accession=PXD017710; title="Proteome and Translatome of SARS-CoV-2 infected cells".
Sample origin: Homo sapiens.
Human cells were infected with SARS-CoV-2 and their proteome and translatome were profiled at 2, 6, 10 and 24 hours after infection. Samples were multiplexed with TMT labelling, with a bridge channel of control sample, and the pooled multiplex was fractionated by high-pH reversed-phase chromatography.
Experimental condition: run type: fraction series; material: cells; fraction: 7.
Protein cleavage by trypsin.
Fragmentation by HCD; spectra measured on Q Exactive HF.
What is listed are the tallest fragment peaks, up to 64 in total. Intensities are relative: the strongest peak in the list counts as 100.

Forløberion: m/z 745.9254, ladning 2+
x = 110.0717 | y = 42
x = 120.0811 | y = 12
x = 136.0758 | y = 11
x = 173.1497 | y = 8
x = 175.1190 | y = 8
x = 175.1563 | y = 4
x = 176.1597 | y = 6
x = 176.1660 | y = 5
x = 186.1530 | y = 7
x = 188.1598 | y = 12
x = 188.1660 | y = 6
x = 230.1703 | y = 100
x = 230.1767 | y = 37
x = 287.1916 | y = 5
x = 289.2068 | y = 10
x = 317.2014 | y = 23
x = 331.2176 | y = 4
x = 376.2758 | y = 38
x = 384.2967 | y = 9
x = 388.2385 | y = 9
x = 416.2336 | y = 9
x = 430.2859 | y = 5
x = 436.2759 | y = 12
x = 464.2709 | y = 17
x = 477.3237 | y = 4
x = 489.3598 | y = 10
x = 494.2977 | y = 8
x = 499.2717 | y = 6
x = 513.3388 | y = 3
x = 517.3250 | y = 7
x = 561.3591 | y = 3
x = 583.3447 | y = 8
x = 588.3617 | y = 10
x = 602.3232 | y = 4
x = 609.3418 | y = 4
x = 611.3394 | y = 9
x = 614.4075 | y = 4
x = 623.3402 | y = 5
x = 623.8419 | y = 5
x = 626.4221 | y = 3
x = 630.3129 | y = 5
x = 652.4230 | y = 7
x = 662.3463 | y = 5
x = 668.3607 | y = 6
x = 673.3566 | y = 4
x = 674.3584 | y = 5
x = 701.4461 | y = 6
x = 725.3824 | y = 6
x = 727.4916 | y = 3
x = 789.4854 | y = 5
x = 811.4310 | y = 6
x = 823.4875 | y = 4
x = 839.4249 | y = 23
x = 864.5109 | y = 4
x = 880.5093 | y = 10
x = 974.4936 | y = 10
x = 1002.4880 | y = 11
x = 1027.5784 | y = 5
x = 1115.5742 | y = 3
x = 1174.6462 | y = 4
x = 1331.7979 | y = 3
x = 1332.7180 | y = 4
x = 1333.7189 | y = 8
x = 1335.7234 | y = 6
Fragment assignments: {"imm. F": 120.0811, "imm. Y": 136.0758, "tag ion": 230.1703, "a(1)": 289.2068, "b(1)": 317.2014, "y(1)": 376.2758, "a(2)": 436.2759, "b(2)": 464.2709, "y(2)": 489.3598, "a(3)": 583.3447, "b(3)": 611.3394, "y(3)": 652.4230, "b(4)": 668.3607, "b(5)": 725.3824, "a(6)": 811.4310, "y(5)": 823.4875, "b(6)": 839.4249, "y(6)": 880.5093, "a(7)": 974.4936, "b(7)": 1002.4880, "y(7)": 1027.5784, "b(8)": 1115.5742, "y(8)": 1174.6462}
Match: [+229.1629]-SFFGGNYIK[+229.1629]
Probability correct: 0.99
Other contenders: -
Modifications: a TMT 6/10/11-plex tag on the N-terminus and a TMT 6/10/11-plex tag on K9 | Precursor mass error: +1.8 ppm | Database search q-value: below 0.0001 | From protein: Cocaine esterase (CES2, O00748) | Protein positions: 467-475 | Taxon: Homo sapiens | Measured neutral mass: 1489.836 Da | Order not shown by the fragments: none